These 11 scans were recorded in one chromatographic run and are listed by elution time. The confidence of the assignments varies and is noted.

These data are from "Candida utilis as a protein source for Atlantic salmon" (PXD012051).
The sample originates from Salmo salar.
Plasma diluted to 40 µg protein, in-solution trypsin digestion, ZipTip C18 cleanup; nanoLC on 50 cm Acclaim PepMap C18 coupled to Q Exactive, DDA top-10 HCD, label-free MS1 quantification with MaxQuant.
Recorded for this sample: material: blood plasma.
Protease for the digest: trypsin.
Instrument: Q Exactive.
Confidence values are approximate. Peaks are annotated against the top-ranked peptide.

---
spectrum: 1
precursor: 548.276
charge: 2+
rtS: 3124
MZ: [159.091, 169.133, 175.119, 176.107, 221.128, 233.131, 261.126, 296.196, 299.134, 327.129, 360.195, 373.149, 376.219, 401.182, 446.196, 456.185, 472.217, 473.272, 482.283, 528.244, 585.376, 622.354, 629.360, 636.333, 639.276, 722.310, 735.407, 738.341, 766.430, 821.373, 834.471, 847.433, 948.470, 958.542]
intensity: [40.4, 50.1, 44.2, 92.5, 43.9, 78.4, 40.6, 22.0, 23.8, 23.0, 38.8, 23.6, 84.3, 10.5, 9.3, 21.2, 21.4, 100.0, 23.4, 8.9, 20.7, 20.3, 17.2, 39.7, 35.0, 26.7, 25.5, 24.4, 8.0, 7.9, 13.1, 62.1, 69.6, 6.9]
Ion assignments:
m/z 376.219: y3+
m/z 948.470: y9+
m/z 847.433: y8+
m/z 221.128: a2+
m/z 373.149: int N[Ammonia-loss]GAF
m/z 327.129: int TN[Ammonia-loss]GA
m/z 456.185: b5-H2O+
m/z 622.354: y5+
m/z 821.373: b8+
Proposed sequence: FTN[Ammonia-loss]GAFVTQK (moderate)

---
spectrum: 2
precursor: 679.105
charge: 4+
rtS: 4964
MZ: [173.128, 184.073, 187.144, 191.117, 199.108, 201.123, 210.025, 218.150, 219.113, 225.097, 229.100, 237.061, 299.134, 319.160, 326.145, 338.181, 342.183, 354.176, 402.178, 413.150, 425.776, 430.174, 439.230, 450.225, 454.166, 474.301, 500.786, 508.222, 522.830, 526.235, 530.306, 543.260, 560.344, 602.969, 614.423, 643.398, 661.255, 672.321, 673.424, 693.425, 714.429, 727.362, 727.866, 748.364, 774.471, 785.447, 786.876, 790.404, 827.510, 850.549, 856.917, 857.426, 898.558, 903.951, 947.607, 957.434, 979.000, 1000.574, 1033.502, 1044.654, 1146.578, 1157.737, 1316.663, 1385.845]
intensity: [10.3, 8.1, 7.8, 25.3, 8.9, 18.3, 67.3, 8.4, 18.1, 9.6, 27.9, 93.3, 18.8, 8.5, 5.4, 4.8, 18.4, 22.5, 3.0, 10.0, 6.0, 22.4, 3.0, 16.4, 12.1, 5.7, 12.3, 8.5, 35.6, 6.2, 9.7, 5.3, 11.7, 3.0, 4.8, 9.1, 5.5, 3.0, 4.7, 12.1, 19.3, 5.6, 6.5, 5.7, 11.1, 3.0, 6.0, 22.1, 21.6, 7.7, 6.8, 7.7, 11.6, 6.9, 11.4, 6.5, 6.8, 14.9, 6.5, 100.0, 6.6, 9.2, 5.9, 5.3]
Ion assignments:
m/z 191.117: a2+
m/z 790.404: b14-H2O++
m/z 219.113: b2+
m/z 1000.574: y9+
m/z 500.786: y9++
m/z 560.344: y5+
m/z 774.471: y7+
m/z 319.160: y3+
m/z 857.426: b15++ 13C
m/z 979.000: y17++
m/z 856.917: b15++
m/z 1146.578: b10+
m/z 727.866: y13++ 13C
m/z 1033.502: b9+
m/z 1316.663: y12+
m/z 727.362: y13++
m/z 673.424: y6+
Proposed sequence: AFVTSHIYNIIHSNDPETIKLGDK via the M+1 peak (high)
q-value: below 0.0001 | Species: Salmo salar | Stretches of unproven order: A1-F2, V3-I7, Y8-N9, S13-D15, P16-E17, K20-L21, G22-K24

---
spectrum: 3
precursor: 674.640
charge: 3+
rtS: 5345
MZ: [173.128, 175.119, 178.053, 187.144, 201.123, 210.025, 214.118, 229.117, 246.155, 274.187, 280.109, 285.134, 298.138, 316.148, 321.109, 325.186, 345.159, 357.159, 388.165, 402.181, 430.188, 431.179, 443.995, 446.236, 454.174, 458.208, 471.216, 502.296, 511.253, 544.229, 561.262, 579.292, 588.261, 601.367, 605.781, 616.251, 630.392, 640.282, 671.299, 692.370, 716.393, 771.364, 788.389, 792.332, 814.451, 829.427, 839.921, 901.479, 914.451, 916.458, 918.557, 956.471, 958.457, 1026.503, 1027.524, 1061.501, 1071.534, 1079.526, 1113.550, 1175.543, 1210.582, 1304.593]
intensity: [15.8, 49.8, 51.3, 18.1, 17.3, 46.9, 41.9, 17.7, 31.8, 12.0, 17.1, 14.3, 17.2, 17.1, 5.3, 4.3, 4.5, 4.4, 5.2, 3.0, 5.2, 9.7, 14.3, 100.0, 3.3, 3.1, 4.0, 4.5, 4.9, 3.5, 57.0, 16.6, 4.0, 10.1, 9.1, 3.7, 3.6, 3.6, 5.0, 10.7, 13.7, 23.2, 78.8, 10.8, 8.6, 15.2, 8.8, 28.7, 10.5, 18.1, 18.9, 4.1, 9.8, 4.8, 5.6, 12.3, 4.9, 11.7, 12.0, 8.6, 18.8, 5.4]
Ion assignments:
m/z 446.236: y4+
m/z 788.389: y7+
m/z 561.262: y5+
m/z 175.119: y1+
m/z 214.118: b3+
m/z 901.479: y8+
m/z 771.364: y7-NH3+
m/z 229.117: int VE
m/z 201.123: int VE-CO
m/z 298.138: int ESV-H2O
m/z 316.148: int ESV
m/z 1061.501: y9+
m/z 1175.543: y10+
m/z 1304.593: y11+
m/z 388.165: int NC[Carbamidomethyl]L
m/z 345.159: b4+
m/z 402.181: b5+
Proposed sequence: GGVMGESVENC[Carbamidomethyl]LNLDGVDR via the M+1 peak (very high)
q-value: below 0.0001 | Species: Salmo salar | Stretches of unproven order: G1-V3, E6-V8, N13-L14, G16-D18

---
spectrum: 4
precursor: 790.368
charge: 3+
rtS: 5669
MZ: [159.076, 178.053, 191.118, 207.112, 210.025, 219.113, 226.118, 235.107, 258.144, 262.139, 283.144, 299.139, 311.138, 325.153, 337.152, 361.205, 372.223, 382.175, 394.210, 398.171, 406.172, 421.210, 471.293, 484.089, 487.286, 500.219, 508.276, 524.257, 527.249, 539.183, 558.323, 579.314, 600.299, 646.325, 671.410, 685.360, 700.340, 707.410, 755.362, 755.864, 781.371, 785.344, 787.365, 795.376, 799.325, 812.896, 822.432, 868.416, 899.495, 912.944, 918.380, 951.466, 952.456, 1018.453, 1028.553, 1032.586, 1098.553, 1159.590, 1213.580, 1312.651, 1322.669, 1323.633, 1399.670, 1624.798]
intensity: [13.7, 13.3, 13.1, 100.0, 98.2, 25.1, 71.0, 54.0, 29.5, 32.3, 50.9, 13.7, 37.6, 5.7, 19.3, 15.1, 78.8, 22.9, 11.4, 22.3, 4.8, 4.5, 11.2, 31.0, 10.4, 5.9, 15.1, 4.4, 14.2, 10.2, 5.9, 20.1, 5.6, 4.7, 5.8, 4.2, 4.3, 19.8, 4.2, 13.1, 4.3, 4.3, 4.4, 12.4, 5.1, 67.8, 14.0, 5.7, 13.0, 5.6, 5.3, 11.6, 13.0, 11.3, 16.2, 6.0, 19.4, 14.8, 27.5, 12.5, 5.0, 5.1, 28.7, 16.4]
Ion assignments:
m/z 207.112: a2+
m/z 226.118: int PQ
m/z 812.896: y14++
m/z 235.107: b2+
m/z 283.144: int YF-CO
m/z 311.138: int YF
m/z 262.139: y2+
m/z 1399.670: y12+
m/z 1213.580: y10+
m/z 219.113: int FA
m/z 382.175: int YFA
m/z 398.171: b3+
m/z 579.314: y5+
m/z 707.410: y6+
m/z 1098.553: y9+
m/z 1624.798: y14+
m/z 361.205: y3+
m/z 508.276: y4+
m/z 527.249: int PQSVD
m/z 822.432: y7+
m/z 191.118: int FA-CO
m/z 755.864: y13-NH3++
m/z 1312.651: y11+
m/z 951.466: y8+
m/z 868.416: y15-H2O++
m/z 912.944: y16++
m/z 700.340: y12++
m/z 755.362: y13-H2O++
Proposed sequence: AYYFAEPQSVDFEDKAFVDK (moderate)

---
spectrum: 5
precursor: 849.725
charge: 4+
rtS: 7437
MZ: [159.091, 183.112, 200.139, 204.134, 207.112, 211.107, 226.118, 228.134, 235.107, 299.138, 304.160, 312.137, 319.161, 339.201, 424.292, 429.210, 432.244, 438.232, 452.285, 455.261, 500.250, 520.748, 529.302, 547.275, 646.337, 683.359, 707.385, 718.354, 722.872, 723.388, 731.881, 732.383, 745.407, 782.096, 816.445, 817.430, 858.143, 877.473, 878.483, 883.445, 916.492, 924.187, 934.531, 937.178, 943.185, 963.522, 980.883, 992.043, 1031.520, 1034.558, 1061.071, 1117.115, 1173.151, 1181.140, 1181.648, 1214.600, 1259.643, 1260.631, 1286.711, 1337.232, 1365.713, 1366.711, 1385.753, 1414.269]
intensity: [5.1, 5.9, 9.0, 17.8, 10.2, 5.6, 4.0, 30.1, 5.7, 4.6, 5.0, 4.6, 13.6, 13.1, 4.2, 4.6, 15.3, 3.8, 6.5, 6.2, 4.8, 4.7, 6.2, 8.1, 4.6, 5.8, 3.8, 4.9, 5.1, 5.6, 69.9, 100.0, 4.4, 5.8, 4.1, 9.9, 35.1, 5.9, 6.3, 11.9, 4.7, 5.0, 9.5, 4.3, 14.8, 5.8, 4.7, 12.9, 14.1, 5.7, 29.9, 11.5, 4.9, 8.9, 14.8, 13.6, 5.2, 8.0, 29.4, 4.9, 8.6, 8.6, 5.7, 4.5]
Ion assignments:
m/z 858.143: y22+++
m/z 228.134: b2+
m/z 1286.711: y22++
m/z 1181.648: y20++
m/z 943.185: y25+++
m/z 992.043: y17++
m/z 1117.115: y19++
m/z 934.531: y16++
m/z 200.139: a2+
m/z 455.261: b4+
m/z 1385.753: y24++
m/z 211.107: b2-NH3+
m/z 924.187: y24+++
m/z 1337.232: y23++
m/z 980.883: y26+++
m/z 1414.269: y25++
m/z 707.385: y18+++
m/z 438.232: b4-NH3+
Proposed sequence: INLNLGPTPIQ[Deamidated]IHDLTYMFLSRGQLVKVGR via the M+1 peak (high)
Stretches of unproven order: I1-N2, L3-N4, P9-I10, L15-R30

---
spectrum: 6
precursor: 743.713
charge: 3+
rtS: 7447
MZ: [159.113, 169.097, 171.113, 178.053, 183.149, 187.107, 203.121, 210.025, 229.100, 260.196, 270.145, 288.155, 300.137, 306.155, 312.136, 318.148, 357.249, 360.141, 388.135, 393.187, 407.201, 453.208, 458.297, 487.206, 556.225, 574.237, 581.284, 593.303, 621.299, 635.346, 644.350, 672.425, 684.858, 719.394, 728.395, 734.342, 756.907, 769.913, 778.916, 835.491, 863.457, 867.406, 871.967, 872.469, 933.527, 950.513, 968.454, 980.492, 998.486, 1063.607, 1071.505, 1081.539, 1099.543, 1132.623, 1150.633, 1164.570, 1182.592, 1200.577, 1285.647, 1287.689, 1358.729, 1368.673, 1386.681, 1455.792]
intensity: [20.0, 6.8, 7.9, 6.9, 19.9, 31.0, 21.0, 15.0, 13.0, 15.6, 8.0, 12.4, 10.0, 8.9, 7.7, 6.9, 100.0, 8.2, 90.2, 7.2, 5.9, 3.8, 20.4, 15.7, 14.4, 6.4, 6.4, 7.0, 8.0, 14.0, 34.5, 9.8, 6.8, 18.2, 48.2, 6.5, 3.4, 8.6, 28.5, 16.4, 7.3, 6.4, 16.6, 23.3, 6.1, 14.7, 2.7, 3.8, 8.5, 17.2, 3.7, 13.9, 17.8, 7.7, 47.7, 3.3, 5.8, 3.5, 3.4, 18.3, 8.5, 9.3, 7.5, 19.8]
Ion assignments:
m/z 357.249: y3+
m/z 388.135: b3+
m/z 728.395: y13++
m/z 1150.633: y10+
m/z 644.350: y11++
m/z 187.107: int VS
m/z 778.916: y14++
m/z 872.469: y16++ 13C
m/z 458.297: y4+
m/z 159.113: int VS-CO
m/z 1455.792: y13+
m/z 1287.689: y11+
m/z 719.394: y13-H2O++
m/z 1063.607: y9+
m/z 871.967: y16++
m/z 835.491: y7+
m/z 487.206: b4+
m/z 260.196: y2+
m/z 950.513: y8+
m/z 556.225: b5-H2O+
m/z 635.346: y11-H2O++
m/z 229.100: a2+
m/z 288.155: int SVT
m/z 300.137: int MVS-H2O
m/z 672.425: y6+
m/z 306.155: int PAH
m/z 769.913: y14-H2O++
m/z 1358.729: y12+
m/z 360.141: a3+
m/z 270.145: int TPA
m/z 621.299: int PAHSLD
m/z 1132.623: y10-H2O+
m/z 863.457: y16-NH3++
m/z 393.187: int PAHS
m/z 318.148: int MVS
m/z 169.097: int PA
m/z 574.237: b5+
m/z 407.201: int TPAH
m/z 453.208: int HSLD
Proposed sequence: C[Pyro-carbamidomethyl]IMVSVTPAHSLDYTLTPLK (moderate)

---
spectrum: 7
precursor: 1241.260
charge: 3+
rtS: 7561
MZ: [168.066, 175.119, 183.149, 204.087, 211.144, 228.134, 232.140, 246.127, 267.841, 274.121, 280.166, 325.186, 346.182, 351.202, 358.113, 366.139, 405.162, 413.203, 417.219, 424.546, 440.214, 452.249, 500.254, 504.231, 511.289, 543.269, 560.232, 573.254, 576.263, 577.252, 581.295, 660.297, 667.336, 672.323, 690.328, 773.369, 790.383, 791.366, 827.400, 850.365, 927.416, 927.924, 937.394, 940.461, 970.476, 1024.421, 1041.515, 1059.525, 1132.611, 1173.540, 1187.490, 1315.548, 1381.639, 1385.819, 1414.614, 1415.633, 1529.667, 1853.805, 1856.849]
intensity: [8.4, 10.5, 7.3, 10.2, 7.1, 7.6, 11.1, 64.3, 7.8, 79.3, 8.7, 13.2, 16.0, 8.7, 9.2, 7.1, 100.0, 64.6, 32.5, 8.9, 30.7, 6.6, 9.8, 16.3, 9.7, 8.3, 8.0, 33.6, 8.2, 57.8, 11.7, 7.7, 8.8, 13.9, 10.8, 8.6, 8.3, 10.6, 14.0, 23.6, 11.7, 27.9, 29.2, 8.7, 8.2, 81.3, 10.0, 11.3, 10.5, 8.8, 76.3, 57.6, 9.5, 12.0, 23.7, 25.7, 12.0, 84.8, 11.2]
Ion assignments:
m/z 405.162: b3+
m/z 1853.805: y16+
m/z 1024.421: y9+
m/z 274.121: b2+
m/z 1187.490: y10+
m/z 413.203: int PSLD
m/z 246.127: a2+
m/z 577.252: y5+
m/z 1315.548: y11+
m/z 573.254: b5-H2O+
m/z 417.219: y4+
m/z 440.214: int PLND
m/z 937.394: y8+
m/z 927.924: y16++ 13C
m/z 1414.614: y12+
m/z 850.365: y7+
m/z 504.231: b4+
m/z 346.182: y3+
m/z 672.323: b6-H2O+
m/z 325.186: int PLN
m/z 927.416: y16++
m/z 232.140: y2+
m/z 690.328: b6+
m/z 175.119: y1+
m/z 667.336: int PLNDVQ
m/z 773.369: b7-H2O+
m/z 576.263: int PSLDY
m/z 228.134: int LN
m/z 183.149: int PL-CO
m/z 211.144: int PL
Proposed sequence: C[Carbamidomethyl]IMVSVTP[Oxidation]APSLDYTLTPLNDVQYSSC[Carbamidomethyl]LC[Carbamidomethyl]ANGR via the M+3 peak (low); alternatively C[Carbamidomethyl]IMVSVTPAP[Oxidation]SLDYTLTPLNDVQYSSC[Carbamidomethyl]LC[Carbamidomethyl]ANGR via the M+3 peak (low)
Same sequence; the site is what is uncertain.
Species: Salmo salar

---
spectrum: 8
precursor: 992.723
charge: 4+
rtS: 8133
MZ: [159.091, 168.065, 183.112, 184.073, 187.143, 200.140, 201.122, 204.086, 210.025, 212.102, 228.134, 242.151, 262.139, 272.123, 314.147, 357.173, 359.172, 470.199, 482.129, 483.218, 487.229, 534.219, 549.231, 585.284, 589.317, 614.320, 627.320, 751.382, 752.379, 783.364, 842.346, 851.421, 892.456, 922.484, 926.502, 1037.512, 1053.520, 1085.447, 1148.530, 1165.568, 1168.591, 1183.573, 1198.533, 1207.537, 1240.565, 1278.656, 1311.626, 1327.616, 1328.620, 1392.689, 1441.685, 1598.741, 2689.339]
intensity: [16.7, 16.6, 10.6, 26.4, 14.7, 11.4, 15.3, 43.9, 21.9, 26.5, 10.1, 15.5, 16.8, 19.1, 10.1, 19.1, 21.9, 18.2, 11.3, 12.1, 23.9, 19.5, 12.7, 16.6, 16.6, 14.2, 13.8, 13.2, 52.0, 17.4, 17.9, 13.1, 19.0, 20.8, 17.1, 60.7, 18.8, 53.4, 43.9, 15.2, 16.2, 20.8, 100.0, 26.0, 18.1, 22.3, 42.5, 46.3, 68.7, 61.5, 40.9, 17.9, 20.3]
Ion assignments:
m/z 1198.533: b11+
m/z 1392.689: y12+
m/z 1037.512: y9+
m/z 1085.447: b10+
m/z 752.379: y6+
m/z 1148.530: y10-NH3+
m/z 1311.626: b12+
m/z 212.102: int PN
m/z 487.229: int PNFQ
m/z 1278.656: y11+
m/z 359.172: int PNF
m/z 922.484: y8+
m/z 534.219: b10-H2O++
m/z 357.173: int IQD
m/z 1598.741: b29-H2O++
m/z 842.346: b8+
m/z 262.139: y2+
m/z 159.091: imm. W
m/z 589.317: y5+
m/z 242.151: int QL
m/z 1165.568: y10+
m/z 187.143: a2+
m/z 200.140: int NI-CO
m/z 228.134: int NI
Proposed sequence: TITC[Carbamidomethyl]HGGDWGLITSSC[Carbamidomethyl]EPNFQLVNIQDGLYDLVDK via the M+2 peak (low); alternatively TITC[Carbamidomethyl]HGGDWGLITSSC[Carbamidomethyl]EPN[Deamidated]FQLVNIQDGLYDLVDK via the M+1 peak (very low); alternatively TITC[Carbamidomethyl]HGGDWGLITSSC[Carbamidomethyl]EPNFQ[Deamidated]LVNIQDGLYDLVDK via the M+1 peak (very low)
A deamidated peptide is hard to tell from a heavier isotope of the unmodified one.
Species: Salmo salar

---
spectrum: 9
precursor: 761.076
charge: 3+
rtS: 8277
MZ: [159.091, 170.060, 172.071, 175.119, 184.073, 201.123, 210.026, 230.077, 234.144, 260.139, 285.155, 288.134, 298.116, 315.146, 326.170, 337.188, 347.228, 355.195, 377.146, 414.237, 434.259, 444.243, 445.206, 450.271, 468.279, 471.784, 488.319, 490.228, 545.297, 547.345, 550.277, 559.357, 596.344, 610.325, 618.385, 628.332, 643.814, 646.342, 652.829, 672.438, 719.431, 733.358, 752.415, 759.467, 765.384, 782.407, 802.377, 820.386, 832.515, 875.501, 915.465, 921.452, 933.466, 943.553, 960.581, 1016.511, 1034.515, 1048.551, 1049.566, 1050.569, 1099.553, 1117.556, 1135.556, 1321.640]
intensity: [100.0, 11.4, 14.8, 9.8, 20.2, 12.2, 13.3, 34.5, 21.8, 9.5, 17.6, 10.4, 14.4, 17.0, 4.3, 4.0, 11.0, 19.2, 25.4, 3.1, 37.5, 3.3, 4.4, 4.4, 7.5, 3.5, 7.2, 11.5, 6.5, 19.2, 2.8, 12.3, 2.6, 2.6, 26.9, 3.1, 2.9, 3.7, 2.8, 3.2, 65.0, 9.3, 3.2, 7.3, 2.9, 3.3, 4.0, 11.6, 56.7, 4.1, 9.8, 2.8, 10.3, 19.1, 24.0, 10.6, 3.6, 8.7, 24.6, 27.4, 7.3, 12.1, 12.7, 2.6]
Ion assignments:
m/z 159.091: imm. W
m/z 719.431: y7+
m/z 832.515: y8+
m/z 434.259: y4+
m/z 230.077: b2+
m/z 618.385: y6+
m/z 377.146: b3+
m/z 960.581: y9+
m/z 234.144: y2+
m/z 547.345: y5+
m/z 943.553: y9-NH3+
m/z 315.146: int WQ
m/z 1135.556: b10+
m/z 201.123: int SI
m/z 1117.556: b10-H2O+
m/z 820.386: b7+
m/z 490.228: b4+
m/z 347.228: y3+
m/z 1016.511: b9-H2O+
m/z 288.134: int TW
m/z 933.466: b8+
m/z 915.465: b8-H2O+
m/z 260.139: int TW-CO
m/z 733.358: b6+
m/z 802.377: b7-H2O+
m/z 1034.515: b9+
m/z 471.784: y9-H2O++
m/z 444.243: int LKDS
m/z 414.237: int QITA
m/z 1321.640: b11+
Proposed sequence: N[Deamidated]NFLKDSITTWQITAISLSK (high); alternatively NN[Deamidated]FLKDSITTWQITAISLSK (very low)
Same sequence; the site is what is uncertain.
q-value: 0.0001 | Stretches of unproven order: N1-N2, K5-D6, S19-K20

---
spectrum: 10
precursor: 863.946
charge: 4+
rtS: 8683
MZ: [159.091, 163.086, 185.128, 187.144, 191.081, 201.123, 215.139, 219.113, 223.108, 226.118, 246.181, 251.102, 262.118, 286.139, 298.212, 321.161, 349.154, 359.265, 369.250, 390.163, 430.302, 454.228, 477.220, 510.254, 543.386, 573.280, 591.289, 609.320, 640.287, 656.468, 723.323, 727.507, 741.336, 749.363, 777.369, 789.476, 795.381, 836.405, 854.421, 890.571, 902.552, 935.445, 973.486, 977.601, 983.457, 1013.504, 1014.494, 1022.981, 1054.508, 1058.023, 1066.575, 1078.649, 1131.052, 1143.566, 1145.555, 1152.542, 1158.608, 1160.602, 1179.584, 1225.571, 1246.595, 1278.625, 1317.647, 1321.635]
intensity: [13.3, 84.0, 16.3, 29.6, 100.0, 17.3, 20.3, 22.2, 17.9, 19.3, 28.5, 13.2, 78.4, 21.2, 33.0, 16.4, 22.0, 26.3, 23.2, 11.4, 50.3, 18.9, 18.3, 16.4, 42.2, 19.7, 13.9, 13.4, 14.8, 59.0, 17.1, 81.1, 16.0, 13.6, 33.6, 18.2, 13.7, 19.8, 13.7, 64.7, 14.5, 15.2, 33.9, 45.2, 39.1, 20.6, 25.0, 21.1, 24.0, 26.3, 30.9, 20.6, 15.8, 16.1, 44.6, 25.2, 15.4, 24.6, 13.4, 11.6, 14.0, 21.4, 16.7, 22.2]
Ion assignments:
m/z 191.081: b1+
m/z 163.086: a1+
m/z 727.507: y7+
m/z 262.118: b2+
m/z 890.571: y8+
m/z 656.468: y6+
m/z 430.302: y4+
m/z 977.601: y9+
m/z 543.386: y5+
m/z 777.369: int PQLDHW
m/z 298.212: int ALL
m/z 1066.575: y20++
m/z 187.144: int TL-CO
m/z 246.181: y2+
m/z 359.265: y3+
m/z 1152.542: b20++
m/z 369.250: int ALLA
m/z 1321.635: b11+
m/z 349.154: b3+
m/z 1078.649: y10+
m/z 215.139: int TL
m/z 226.118: int PQ
m/z 454.228: int PQLD
m/z 477.220: int PGGHQ
m/z 223.108: int SY-CO
m/z 185.128: int AL
m/z 640.287: int PGGHQY
m/z 591.289: int PQLDH
m/z 159.091: imm. W
m/z 251.102: int SY
Proposed sequence: [Carbamyl]-FASPQLDHWPVPGGHQYTLEATSYALLALVK (low)

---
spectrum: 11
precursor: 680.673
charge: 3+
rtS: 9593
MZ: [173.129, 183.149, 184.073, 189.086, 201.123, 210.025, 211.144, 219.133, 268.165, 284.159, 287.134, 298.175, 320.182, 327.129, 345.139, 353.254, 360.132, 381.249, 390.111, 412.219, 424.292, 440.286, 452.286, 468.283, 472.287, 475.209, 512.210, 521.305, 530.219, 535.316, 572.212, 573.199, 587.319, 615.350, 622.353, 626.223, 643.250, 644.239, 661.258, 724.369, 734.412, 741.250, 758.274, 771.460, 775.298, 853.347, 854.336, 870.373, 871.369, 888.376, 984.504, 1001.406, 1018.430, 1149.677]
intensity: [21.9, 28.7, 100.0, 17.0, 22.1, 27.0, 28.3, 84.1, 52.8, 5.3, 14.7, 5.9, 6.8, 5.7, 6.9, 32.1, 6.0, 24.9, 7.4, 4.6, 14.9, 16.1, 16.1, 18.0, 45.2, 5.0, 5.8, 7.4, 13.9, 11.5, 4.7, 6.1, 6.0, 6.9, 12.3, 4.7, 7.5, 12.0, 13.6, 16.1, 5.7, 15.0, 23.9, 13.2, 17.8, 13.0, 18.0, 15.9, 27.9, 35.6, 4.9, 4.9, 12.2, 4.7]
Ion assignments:
m/z 219.133: y2+
m/z 268.165: int PLG
m/z 888.376: b8+
m/z 871.369: b8-NH3+
m/z 381.249: int PLGI
m/z 758.274: b7-NH3+
m/z 201.123: y2-H2O+
m/z 775.298: b7+
m/z 452.286: int PLGIA
m/z 870.373: b8-H2O+
m/z 287.134: b3+
m/z 530.219: b5+
m/z 661.258: b6+
m/z 771.460: y8+
m/z 1018.430: b9-NH3+
m/z 644.239: b6-NH3+
m/z 643.250: b6-H2O+
m/z 345.139: int NTE
m/z 320.182: y3+
m/z 360.132: int NMN
m/z 298.175: int SPL
m/z 512.210: b5-H2O+
m/z 327.129: int NTE-H2O
Proposed sequence: ANTENMNIFFSPLGIATSL (high)
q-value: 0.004 | Species: Salmo salar | Stretches of unproven order: A1-T3, E4-N5, F9-S11, P12-A16, S18-L19